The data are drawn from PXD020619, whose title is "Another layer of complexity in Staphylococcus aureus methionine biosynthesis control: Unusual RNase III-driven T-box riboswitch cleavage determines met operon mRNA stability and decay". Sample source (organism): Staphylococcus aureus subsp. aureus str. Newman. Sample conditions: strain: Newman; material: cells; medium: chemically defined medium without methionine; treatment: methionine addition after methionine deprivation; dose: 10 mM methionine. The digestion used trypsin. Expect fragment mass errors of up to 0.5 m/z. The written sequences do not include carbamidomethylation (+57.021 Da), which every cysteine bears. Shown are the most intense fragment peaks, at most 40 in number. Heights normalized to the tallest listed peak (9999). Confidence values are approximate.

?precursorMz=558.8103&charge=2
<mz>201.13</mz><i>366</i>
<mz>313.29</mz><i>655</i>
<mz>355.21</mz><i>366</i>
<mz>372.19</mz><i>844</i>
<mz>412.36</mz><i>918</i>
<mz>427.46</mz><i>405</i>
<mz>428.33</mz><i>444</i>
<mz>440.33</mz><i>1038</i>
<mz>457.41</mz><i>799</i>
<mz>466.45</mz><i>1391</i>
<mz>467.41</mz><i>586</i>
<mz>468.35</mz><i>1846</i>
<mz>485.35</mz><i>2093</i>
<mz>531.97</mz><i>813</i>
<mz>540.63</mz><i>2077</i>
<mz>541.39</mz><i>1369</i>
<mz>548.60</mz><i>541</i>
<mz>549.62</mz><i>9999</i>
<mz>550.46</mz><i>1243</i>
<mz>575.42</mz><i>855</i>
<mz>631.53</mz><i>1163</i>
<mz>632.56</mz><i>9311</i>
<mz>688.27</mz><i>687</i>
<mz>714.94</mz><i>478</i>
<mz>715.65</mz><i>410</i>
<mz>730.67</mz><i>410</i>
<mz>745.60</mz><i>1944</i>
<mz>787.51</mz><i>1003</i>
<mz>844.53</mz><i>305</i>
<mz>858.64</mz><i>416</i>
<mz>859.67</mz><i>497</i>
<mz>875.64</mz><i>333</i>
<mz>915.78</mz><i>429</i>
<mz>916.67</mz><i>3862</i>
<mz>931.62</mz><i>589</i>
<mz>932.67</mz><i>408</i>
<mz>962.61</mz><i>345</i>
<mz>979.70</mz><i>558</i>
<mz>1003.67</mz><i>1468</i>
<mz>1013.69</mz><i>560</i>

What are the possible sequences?
* LSGNIGYVASK(+8) - very strong

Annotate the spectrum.
mz,ion
313.29,y3
412.36,y4
575.42,y5
632.56,y6
745.60,y7
859.67,y8
916.67,y9
1003.67,y10
201.13,b2
372.19,b4
485.35,b5
875.64,b9
962.61,b10
355.21,b4-17
468.35,b5-17
688.27,b7-17
787.51,b8-17
858.64,b9-17
457.41,a5
549.62,parent-18^2+